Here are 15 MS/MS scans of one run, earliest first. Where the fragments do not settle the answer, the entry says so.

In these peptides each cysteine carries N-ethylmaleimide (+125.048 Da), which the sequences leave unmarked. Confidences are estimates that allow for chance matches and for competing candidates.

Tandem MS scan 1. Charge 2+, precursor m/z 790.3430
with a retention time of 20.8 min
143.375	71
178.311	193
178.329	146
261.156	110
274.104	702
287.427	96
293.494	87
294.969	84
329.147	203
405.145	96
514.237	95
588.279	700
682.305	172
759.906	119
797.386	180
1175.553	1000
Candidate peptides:
1. SEGMPSGHSQSSFNK, probability 0.90
Modifications: none
Calculated mass: 1578.6733 Da
Intensity explained: 73%
Fragment matches: 261.16 is y2, 274.10 is b3, 405.15 is b4, 588.28 is y11++, 682.31 is y13++, 797.39 is y7, 1175.55 is y11

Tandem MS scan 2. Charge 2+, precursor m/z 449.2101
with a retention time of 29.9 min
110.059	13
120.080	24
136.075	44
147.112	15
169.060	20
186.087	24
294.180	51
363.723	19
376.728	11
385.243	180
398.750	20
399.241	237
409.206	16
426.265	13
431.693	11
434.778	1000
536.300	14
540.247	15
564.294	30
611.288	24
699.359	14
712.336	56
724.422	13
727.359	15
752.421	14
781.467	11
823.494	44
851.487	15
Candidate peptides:
1. GQTAMDFK, probability 0.90
Modifications: none
Calculated mass: 896.4062 Da
Intensity explained: 13%
Fragment matches: 120.08 is Imm-F, 147.11 is y1, 169.06 is b2-NH3, 186.09 is b2, 294.18 is y2, 409.21 is y3, 540.25 is y4, 611.29 is y5, 712.34 is y6

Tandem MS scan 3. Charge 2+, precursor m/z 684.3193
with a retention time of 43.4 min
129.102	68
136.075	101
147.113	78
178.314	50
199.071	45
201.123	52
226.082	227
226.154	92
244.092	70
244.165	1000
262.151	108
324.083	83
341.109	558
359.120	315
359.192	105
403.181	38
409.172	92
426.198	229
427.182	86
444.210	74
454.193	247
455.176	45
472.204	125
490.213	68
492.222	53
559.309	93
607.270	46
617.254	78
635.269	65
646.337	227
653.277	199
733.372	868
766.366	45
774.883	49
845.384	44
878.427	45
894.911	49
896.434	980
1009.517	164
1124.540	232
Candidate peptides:
1. ENDLYSSSLDPK, probability 0.99
Modifications: none
Calculated mass: 1366.6252 Da
Intensity explained: 83%
Fragment matches: 129.10 is y1-H2O, 136.08 is Imm-Y, 147.11 is y1, 201.12 is internal-SL, 226.08 is b2-H2O, 226.15 is y2-H2O, 244.09 is b2, 244.17 is y2, 341.11 is b3-H2O, 359.12 is b3, 359.19 is y3, 403.18 is internal-SSLD, 444.21 is a4, 454.19 is b4-H2O, 455.18 is b4-NH3, 472.20 is b4, 559.31 is y5, 607.27 is a5, 617.25 is b5-H2O, 635.27 is b5, 646.34 is y6, 733.37 is y7, 878.43 is y8-H2O, 896.43 is y8, 1009.52 is y9, 1124.54 is y10

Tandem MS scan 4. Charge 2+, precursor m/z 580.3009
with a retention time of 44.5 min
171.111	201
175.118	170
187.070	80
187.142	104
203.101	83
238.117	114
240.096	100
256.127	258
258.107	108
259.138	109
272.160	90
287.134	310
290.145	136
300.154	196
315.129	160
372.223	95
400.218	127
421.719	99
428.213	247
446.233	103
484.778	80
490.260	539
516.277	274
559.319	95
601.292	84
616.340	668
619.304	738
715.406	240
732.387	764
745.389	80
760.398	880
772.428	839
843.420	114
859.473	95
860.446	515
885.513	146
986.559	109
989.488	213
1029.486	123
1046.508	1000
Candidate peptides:
1. IGEQLESIDR, probability 0.99
Modifications: none
Calculated mass: 1158.5881 Da
Intensity explained: 54%
Fragment matches: 171.11 is b2, 175.12 is y1, 187.07 is internal-GE, 240.10 is internal-EQ-H2O, 258.11 is internal-EQ, 272.16 is a3, 290.15 is y2, 300.15 is b3, 315.13 is internal-GEQ, 421.72 is y7-H2O++, 428.21 is b4, 490.26 is y4, 601.29 is y5-H2O, 619.30 is y5, 732.39 is y6, 843.42 is y7-NH3, 860.45 is y7, 989.49 is y8, 1029.49 is y9-NH3, 1046.51 is y9
Looks chimeric with: ASGAIPFPQSGK [z=2] - 287.13 is b4, 400.22 is b5, 516.28 is y5, 760.40 is y7

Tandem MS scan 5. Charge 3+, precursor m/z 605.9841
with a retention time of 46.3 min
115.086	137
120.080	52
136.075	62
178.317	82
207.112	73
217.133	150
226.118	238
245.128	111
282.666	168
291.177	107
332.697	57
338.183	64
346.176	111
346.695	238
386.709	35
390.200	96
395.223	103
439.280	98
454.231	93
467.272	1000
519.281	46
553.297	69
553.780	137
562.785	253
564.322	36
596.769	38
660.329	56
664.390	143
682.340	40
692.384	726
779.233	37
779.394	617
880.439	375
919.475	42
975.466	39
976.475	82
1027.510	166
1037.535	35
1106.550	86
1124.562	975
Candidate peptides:
1. ARAPAPQPFTPEVYGSK, probability 0.99
Modifications: none
Calculated mass: 1814.9315 Da
Intensity explained: 90%
Fragment matches: 120.08 is Imm-F, 136.08 is Imm-Y, 217.13 is internal-PF-CO, 226.12 is internal-PQ, 245.13 is internal-PF, 282.67 is b6++, 338.18 is b7-NH3++, 346.18 is internal-PFT, 346.70 is b7++, 386.71 is b8-NH3++, 390.20 is y7++, 395.22 is b8++, 439.28 is a5, 454.23 is y4, 467.27 is b5, 519.28 is b10++, 553.30 is y5, 553.78 is y10-H2O++, 562.79 is y10++, 564.32 is b6, 664.39 is a7, 682.34 is y6, 692.38 is b7, 779.39 is y7, 880.44 is y8, 919.48 is b9-NH3, 1027.51 is y9, 1106.55 is y10-H2O, 1124.56 is y10

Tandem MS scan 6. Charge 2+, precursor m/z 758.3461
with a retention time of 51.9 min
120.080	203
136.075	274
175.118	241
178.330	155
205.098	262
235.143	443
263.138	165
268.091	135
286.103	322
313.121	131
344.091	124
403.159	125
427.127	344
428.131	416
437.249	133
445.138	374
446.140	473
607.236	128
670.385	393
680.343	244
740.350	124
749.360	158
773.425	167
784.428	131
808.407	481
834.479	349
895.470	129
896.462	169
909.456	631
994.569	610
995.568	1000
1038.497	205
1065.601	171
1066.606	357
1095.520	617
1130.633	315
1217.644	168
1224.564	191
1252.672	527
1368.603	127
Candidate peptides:
1. FGSEGETGAGWYVR, probability 0.99
Modifications: none
Calculated mass: 1514.6790 Da
Intensity explained: 33%
Fragment matches: 120.08 is Imm-F, 136.08 is Imm-Y, 175.12 is y1, 205.10 is b2, 403.16 is b4-H2O, 437.25 is y3, 607.24 is b6, 680.34 is y5, 808.41 is y7, 909.46 is y8, 1038.50 is y9, 1095.52 is y10, 1224.56 is y11, 1368.60 is y13
Looks chimeric with: YVGEAPLNPSPTLR [z=2] - 263.14 is b2, 670.39 is y6, 784.43 is y7, 994.57 is y9, 1065.60 is y10

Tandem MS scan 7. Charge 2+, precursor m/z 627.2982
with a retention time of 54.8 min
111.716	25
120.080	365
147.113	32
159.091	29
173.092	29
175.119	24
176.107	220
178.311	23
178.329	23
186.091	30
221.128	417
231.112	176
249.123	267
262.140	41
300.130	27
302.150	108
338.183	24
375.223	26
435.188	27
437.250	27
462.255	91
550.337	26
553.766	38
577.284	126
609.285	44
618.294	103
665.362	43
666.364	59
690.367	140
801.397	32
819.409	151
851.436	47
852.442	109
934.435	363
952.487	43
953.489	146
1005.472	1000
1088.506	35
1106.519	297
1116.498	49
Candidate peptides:
1. FTADELDSLDK, probability 0.99
Modifications: none
Calculated mass: 1252.5823 Da
Intensity explained: 79%
Fragment matches: 120.08 is Imm-F, 147.11 is y1, 173.09 is internal-TA, 221.13 is a2, 231.11 is b2-H2O, 249.12 is b2, 262.14 is y2, 302.15 is b3-H2O, 375.22 is y3, 435.19 is b4, 462.26 is y4, 553.77 is y10++, 577.28 is y5, 618.29 is prec-H2O++, 690.37 is y6, 801.40 is y7-H2O, 819.41 is y7, 934.44 is y8, 1005.47 is y9, 1088.51 is y10-H2O, 1106.52 is y10
Looks chimeric with: NGQTWDIVYR [z=2] - 175.12 is y1, 300.13 is b3, 338.18 is y2, 437.25 is y3, 550.34 is y4, 665.36 is y5, 851.44 is y6, 952.49 is y7

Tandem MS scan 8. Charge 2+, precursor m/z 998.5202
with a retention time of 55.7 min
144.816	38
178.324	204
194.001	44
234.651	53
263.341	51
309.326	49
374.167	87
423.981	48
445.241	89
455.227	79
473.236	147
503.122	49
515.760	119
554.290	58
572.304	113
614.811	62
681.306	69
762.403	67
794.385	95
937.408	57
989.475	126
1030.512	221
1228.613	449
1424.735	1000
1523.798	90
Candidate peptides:
1. SASQVVPVPTPPTPSTSTSR, probability 0.90
Modifications: none
Calculated mass: 1995.0273 Da
Intensity explained: 74%
Fragment matches: 374.17 is b4, 445.24 is a5, 455.23 is b5-H2O, 473.24 is b5, 515.76 is y10++, 554.29 is b6-H2O, 572.30 is b6, 614.81 is y12++, 762.40 is y15++, 1030.51 is y10, 1228.61 is y12, 1424.74 is y14, 1523.80 is y15

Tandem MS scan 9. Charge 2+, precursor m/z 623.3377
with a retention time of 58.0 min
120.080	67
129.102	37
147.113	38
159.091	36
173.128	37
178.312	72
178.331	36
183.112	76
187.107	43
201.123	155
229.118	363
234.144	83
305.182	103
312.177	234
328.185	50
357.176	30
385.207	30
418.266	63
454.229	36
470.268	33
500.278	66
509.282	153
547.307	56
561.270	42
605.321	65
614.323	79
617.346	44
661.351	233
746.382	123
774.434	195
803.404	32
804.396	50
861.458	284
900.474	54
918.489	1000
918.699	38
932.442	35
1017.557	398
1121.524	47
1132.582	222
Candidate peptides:
1. LDVGSINELASK, probability 0.99
Modifications: none
Calculated mass: 1244.6612 Da
Intensity explained: 75%
Fragment matches: 129.10 is y1-H2O, 147.11 is y1, 201.12 is a2, 229.12 is b2, 234.14 is y2, 305.18 is y3, 328.19 is b3, 357.18 is internal-INE, 385.21 is b4, 418.27 is y4, 454.23 is b5-H2O, 500.28 is y10-H2O++, 509.28 is y10++, 547.31 is y5, 661.35 is y6, 774.43 is y7, 861.46 is y8, 900.47 is y9-H2O, 918.49 is y9, 1017.56 is y10, 1132.58 is y11

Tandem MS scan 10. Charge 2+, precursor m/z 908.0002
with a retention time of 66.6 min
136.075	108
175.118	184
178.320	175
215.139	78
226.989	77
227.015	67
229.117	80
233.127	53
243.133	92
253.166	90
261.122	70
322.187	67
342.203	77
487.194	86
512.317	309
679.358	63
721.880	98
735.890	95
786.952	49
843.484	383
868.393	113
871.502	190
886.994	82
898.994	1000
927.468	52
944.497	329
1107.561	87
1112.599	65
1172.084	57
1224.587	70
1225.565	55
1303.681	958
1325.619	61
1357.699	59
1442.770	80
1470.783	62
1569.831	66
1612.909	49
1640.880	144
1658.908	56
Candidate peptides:
1. ELLRPVYPGSMNLVAR, probability 0.99
Modifications: none
Calculated mass: 1813.9873 Da
Intensity explained: 80%
Fragment matches: 136.08 is Imm-Y, 175.12 is y1, 215.14 is a2, 233.13 is internal-YP-CO, 243.13 is b2, 261.12 is internal-YP, 487.19 is internal-PGSMN, 512.32 is b4, 679.36 is b12++, 721.88 is y13-NH3++, 735.89 is b13++, 786.95 is y14++, 843.48 is y15++, 871.50 is b7, 898.99 is prec-H2O++, 927.47 is y9-NH3, 944.50 is y9, 1107.56 is y10, 1112.60 is b10, 1303.68 is y12, 1357.70 is b12, 1442.77 is y13-NH3, 1470.78 is b13, 1569.83 is b14, 1640.88 is b15

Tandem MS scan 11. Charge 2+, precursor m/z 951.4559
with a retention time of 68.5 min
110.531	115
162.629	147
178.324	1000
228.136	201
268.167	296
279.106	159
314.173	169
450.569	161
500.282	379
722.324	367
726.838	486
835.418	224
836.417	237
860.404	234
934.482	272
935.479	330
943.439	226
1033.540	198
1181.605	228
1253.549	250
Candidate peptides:
1. M[Oxidation]FNANQFVVLSGETGSGK, probability 0.60
Fragment matches: 722.32 is y8, 835.42 is y9, 836.42 is y9 M+1, 934.48 is y10, 1033.54 is y11

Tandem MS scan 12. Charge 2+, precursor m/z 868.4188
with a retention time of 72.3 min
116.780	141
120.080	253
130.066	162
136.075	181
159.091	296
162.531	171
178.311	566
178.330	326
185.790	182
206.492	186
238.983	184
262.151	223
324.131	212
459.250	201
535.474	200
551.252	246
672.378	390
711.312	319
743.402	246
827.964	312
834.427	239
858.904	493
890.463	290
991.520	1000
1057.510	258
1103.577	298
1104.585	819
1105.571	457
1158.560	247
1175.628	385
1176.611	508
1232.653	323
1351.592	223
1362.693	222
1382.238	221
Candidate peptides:
1. ADGEMQITFAPALSER, probability 0.90
Modifications: none
Calculated mass: 1734.8247 Da
Intensity explained: 30%
Fragment matches: 120.08 is Imm-F, 672.38 is y6, 743.40 is y7, 890.46 is y8, 991.52 is y9, 1104.59 is y10, 1232.65 is y11

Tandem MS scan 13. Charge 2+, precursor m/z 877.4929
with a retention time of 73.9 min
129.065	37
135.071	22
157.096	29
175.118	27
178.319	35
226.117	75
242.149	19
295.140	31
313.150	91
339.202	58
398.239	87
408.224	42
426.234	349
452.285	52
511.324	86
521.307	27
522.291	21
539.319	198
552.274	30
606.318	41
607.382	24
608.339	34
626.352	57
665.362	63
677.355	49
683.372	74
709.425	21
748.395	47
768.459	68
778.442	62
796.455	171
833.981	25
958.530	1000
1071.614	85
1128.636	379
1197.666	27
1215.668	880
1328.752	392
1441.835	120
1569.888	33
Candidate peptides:
1. SPQLISGLPLAASSASVR, probability 0.99
Modifications: none
Calculated mass: 1752.9734 Da
Intensity explained: 97%
Fragment matches: 157.10 is a2, 175.12 is y1, 226.12 is internal-PQ, 242.15 is internal-QL, 295.14 is b3-H2O, 313.15 is b3, 339.20 is internal-PQL, 398.24 is a4, 408.22 is b4-H2O, 426.23 is b4, 452.29 is internal-PQLI, 511.32 is a5, 521.31 is b5-H2O, 522.29 is b5-NH3, 539.32 is b5, 606.32 is y6, 608.34 is y13++, 626.35 is b6, 665.36 is b7-H2O, 677.36 is y7, 683.37 is b7, 748.40 is y8, 768.46 is a8, 778.44 is b8-H2O, 796.46 is b8, 833.98 is y17++, 958.53 is y10, 1071.61 is y11, 1128.64 is y12, 1197.67 is y13-H2O, 1215.67 is y13, 1328.75 is y14, 1441.84 is y15, 1569.89 is y16

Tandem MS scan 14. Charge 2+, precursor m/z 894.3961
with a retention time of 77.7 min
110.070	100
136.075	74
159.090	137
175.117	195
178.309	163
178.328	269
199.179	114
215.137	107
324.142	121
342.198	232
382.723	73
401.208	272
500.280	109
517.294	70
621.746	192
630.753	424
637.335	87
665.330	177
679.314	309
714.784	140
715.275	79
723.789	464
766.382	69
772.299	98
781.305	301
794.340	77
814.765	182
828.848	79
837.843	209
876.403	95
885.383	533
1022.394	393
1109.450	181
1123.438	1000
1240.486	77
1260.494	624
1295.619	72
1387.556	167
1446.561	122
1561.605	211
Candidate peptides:
1. ILDWHTCDMFPER, probability 0.99
Modifications: only the fixed ones
Calculated mass: 1786.7807 Da
Intensity explained: 85%
Fragment matches: 110.07 is Imm-H, 159.09 is Imm-W, 175.12 is y1, 199.18 is a2, 324.14 is internal-WH, 342.20 is b3, 401.21 is y3, 621.75 is y9-H2O++, 630.75 is y9++, 637.34 is a5, 665.33 is b5, 679.31 is y5, 714.78 is y10-H2O++, 715.28 is y10-NH3++, 723.79 is y10++, 766.38 is b6, 772.30 is y11-H2O++, 781.31 is y11++, 794.34 is y6, 837.84 is y12++, 885.38 is prec-H2O++, 1022.39 is y7, 1109.45 is b8, 1123.44 is y8, 1240.49 is b9, 1260.49 is y9, 1387.56 is b10, 1446.56 is y10, 1561.61 is y11

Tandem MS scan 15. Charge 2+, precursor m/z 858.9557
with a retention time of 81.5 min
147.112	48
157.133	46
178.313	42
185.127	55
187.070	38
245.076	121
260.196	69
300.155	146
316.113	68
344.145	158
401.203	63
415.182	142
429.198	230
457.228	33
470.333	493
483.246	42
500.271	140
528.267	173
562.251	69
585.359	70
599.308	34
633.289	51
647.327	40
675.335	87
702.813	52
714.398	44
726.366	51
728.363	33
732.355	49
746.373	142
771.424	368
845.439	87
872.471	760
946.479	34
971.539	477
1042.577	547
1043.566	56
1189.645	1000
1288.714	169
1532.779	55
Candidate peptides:
1. LADEVFAVTGEDPLLK, probability 0.99
Modifications: none
Calculated mass: 1715.8982 Da
Intensity explained: 92%
Fragment matches: 147.11 is y1, 157.13 is a2, 185.13 is b2, 187.07 is internal-AD, 245.08 is internal-DE, 260.20 is y2, 300.16 is b3, 316.11 is internal-ADE, 344.15 is internal-DEV, 401.20 is a4, 415.18 is internal-ADEV, 429.20 is b4, 470.33 is y4, 500.27 is a5, 528.27 is b5, 585.36 is y5, 675.34 is b6, 714.40 is y6, 728.36 is b7-H2O, 746.37 is b7, 771.42 is y7, 845.44 is b8, 872.47 is y8, 946.48 is b9, 971.54 is y9, 1042.58 is y10, 1189.65 is y11, 1288.71 is y12, 1532.78 is y14

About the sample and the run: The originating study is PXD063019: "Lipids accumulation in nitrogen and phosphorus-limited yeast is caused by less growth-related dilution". Organisms in this study: Yarrowia lipolytica and Rhodotorula toruloides. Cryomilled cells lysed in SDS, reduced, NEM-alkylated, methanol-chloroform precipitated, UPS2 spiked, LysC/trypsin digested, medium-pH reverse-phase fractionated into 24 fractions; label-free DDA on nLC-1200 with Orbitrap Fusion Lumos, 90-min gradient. Recorded for this sample: strain: IFO0880; material: cells; method: label-free data-dependent acquisition, Orbitrap Fusion Lumos. The proteins underwent trypsin digestion. The experiment used HCD for fragmentation.